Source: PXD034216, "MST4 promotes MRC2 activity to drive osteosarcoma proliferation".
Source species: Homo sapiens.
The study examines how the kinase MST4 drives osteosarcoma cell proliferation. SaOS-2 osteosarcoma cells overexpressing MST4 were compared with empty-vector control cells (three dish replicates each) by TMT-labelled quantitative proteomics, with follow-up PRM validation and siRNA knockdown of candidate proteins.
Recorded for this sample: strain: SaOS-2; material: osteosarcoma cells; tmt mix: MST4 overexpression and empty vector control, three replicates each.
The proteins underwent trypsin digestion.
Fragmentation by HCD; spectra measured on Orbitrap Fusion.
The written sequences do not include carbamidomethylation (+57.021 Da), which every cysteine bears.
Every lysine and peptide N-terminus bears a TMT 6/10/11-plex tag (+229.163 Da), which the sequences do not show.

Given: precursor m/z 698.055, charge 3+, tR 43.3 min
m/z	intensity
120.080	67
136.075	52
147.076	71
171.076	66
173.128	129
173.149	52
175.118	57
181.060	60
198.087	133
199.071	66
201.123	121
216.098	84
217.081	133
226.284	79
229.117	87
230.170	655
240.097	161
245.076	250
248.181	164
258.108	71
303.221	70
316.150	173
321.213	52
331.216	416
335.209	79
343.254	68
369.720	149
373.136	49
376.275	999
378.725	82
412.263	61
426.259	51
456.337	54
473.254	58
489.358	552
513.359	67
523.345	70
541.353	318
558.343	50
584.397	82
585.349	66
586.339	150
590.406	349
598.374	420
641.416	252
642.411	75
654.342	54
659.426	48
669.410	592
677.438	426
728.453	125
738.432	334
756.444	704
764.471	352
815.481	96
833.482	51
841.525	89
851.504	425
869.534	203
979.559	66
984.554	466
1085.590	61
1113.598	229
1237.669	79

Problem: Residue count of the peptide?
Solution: 16 residues.

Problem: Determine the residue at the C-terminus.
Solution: The residue is lysine (K).

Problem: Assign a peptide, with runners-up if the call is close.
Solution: {"TPLGASLDEQSSSTLK": "99%"}

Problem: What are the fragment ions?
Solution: 376.28 -> y1; 756.44 -> b6; 230.17 -> cleaved tag; 669.41 -> b5; 489.36 -> y2; 984.55 -> b8; 677.44 -> y4; 851.50 -> y6; 598.37 -> b4; 331.22 -> b1; 764.47 -> y5; 590.41 -> y3; 738.43 -> b6-H2O; 541.35 -> b3; 641.42 -> a5; 245.08 -> internal DE; 1113.60 -> b9; 869.53 -> b7; 316.15 -> internal SLD; 240.10 -> internal EQ-H2O; 217.08 -> internal DE-CO; 198.09 -> internal QS-H2O; 173.13 -> internal SL-CO; 728.45 -> a6; 201.12 -> internal SL; 229.12 -> internal LD; 216.10 -> internal QS; 258.11 -> internal EQ; 303.22 -> a1; 523.35 -> b3-H2O; 513.36 -> a3; 979.56 -> y7; 426.26 -> y6++; 373.14 -> internal DEQ; 659.43 -> y4-H2O

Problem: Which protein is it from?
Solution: Protein ITPRID2 (ITPRID2, P28290), residues 87 to 102.

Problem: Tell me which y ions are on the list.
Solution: y1, y2, y3, y4, y5, y6 and y7.

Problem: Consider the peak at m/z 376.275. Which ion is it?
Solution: The ion y1 accounts for m/z 376.275: the last residue (K), charge 1+.

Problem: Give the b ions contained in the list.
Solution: b1, b3, b4, b5, b6, b7, b8 and b9.